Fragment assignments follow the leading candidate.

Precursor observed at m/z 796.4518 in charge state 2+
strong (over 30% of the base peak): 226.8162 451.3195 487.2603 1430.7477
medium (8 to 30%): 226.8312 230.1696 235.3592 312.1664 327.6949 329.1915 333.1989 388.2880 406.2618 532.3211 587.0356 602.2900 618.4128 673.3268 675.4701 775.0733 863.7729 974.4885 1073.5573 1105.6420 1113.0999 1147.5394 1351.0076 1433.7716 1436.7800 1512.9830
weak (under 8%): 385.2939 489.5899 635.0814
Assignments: 329.1915: y3 | 487.2603: y5 | 602.2900: y6 | 673.3268: y7 | 974.4885: y10 | 1073.5573: y11 | 406.2618: b1 | 618.4128: b3 | 1105.6420: b8 | 312.1664: y3-NH3
Plausible peptides:
- [+304.2071]-TLVTSIAN[+0.9840]SAPGR (0.99)
PTMs: a TMTpro tag on the N-terminus and deamidation on N8 | Formula: C62[13C]7H119N17[15N]2O23 | Intensity explained: 35% | Cleavages seen: 7 of 12 | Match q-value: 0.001

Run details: The digesting enzyme was trypsin. These spectra were measured on Orbitrap Fusion Lumos.